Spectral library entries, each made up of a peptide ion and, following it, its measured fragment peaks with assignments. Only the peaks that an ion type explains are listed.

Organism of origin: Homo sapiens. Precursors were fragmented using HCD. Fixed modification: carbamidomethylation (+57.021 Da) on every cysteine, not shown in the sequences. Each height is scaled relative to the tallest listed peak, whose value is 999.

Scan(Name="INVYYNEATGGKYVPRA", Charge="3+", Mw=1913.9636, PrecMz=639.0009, mz_array=[136.0752, 200.1386, 211.1066, 228.1333, 327.2009, 510.2917, 574.8158, 631.8351, 704.8538, 713.3661, 794.8960, 844.4303, 847.4948, 948.5405, 1019.5780, 1148.6268, 1262.6659, 1425.7238], intensity_array=[881, 114, 211, 999, 176, 90, 81, 248, 80, 405, 260, 119, 277, 334, 313, 141, 190, 89], annotation=["immonium Y", "a2", "b2-17", "b2", "b3", "y10^2", "y11^2", "y12^2", "y13-17^2", "y13^2", "y14^2", "y15^2", "y8", "y9", "y10", "y11", "y12", "y13"])
Estimated confidence: fairly high

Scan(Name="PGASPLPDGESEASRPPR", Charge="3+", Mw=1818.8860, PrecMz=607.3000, mz_array=[127.0861, 155.0813, 175.1185, 183.1487, 211.1444, 217.0805, 226.1176, 285.1548, 295.1392, 313.1509, 369.2184, 410.2001, 450.2376, 495.2891, 523.2808, 543.2700, 600.7781, 601.2961, 601.6332, 640.2966, 640.7975, 649.3094, 705.8507, 754.3766, 754.8768, 788.8934, 797.8924, 833.4070, 861.9232, 899.4666], intensity_array=[38, 299, 123, 103, 89, 101, 269, 61, 252, 231, 55, 34, 43, 40, 34, 496, 99, 54, 102, 35, 39, 800, 62, 930, 999, 35, 333, 198, 470, 34], annotation=["a2", "b2", "y1", "internal PL-28", "internal PL", "internal ES", "b3", "a4", "b4-18", "b4", "y3", "b5", "y8^2", "a6", "b6", "y10^2", "y11^2", "precursor-18^3", "precursor-17^3", "y12-18^2", "y12-17^2", "y12^2", "y13^2", "y14^2", "y14^2 13C", "y15-18^2", "y15^2", "y16^2", "y17^2", "y8"])
Estimated confidence: high